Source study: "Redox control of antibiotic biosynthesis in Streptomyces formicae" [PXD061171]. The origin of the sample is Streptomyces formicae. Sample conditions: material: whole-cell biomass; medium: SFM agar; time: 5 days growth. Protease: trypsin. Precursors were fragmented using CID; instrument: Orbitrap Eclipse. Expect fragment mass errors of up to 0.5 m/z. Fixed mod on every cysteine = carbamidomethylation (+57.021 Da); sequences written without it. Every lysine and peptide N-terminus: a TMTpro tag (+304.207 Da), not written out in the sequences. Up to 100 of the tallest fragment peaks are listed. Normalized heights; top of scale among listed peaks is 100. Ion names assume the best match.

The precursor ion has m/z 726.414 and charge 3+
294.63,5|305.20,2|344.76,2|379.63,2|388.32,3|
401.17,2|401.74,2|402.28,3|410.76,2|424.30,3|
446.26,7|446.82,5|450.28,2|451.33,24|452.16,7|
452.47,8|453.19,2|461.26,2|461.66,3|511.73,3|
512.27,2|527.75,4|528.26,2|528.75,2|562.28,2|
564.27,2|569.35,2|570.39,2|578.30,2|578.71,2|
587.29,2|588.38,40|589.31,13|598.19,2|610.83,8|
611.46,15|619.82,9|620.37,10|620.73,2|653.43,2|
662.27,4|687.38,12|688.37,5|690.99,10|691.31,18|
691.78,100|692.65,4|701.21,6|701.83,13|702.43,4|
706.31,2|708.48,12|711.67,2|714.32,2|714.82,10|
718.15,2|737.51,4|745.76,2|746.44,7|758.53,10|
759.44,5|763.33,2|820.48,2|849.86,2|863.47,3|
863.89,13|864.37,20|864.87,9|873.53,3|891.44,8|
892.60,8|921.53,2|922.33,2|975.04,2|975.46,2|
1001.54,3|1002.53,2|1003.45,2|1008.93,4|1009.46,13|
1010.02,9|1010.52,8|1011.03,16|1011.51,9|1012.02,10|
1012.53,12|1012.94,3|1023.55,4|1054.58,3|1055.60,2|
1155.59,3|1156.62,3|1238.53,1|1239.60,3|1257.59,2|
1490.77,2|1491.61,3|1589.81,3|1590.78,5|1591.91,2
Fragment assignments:
  424.30 a1
  451.33 y1
  527.75 b7(2+)
  569.35 b8-H2O(2+)
  578.30 b8(2+)
  588.38 y2
  589.31 y2 13C
  619.82 b9-H2O(2+)
  662.27 b3
  687.38 y3
  688.37 y3 13C
  701.83 b10-H2O(2+) or b10-NH3(2+)
  758.53 y4 or y11(2+)
  864.37 b13(2+)
  873.53 b6-H2O
  891.44 b6
  921.53 y5
  1054.58 b7
  1055.60 b7 13C
  1155.59 b8
  1156.62 b8 13C
  1490.77 b11
  1589.81 b12
Rank 1: FPLTGAYTTYAVHK
Conf.: 0.99
Modified residues: only the fixed ones
Theoretical neutral mass: 2176.2178 Da
Explained intensity: 29%
Bonds covered: 8 of 13
Organism: Streptomyces formicae